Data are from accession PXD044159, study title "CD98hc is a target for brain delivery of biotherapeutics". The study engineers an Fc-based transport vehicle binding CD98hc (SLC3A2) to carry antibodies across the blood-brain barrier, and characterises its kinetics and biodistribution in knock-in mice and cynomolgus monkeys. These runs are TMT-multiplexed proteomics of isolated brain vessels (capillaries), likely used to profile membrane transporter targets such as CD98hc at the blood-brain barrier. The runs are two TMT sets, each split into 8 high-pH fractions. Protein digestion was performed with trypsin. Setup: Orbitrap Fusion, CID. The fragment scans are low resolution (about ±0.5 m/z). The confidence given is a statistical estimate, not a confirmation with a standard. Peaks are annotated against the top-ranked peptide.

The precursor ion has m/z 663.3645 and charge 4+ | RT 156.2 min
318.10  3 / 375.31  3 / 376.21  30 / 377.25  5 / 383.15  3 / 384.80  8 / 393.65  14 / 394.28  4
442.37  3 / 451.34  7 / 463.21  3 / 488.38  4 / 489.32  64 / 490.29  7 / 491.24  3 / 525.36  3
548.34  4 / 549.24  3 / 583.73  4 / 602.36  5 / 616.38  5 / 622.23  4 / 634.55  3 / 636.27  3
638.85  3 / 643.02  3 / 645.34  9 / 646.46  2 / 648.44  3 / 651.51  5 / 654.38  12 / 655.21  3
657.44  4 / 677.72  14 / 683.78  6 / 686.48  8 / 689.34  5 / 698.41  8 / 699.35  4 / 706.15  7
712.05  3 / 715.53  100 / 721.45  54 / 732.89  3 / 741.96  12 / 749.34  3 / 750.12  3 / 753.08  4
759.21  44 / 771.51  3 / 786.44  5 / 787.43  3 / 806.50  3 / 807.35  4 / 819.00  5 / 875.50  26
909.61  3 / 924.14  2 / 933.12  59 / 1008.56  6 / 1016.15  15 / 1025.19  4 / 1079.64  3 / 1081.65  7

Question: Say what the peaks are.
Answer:
376.21 → y1
489.32 → y2
602.36 → y3
786.44 → y5
393.65 → y5++
741.96 → b11++
933.12 → b15++
1016.15 → b17-H2O++
875.50 → y14++ or b14++
377.25 → y1 13C
490.29 → y2 13C
787.43 → y5 13C

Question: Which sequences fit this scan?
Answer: (+229.16)-DTQDIVHDLESPGIDPSIIK(+229.16)
Chance of being right: 99%

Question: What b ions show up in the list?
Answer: b11 and b15.

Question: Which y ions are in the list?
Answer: y1, y2, y3 and y5.

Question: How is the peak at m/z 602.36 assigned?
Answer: Identity of m/z 602.36: y3 - the last 3 residues (IIK), charge 1+.

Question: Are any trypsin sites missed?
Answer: It has none.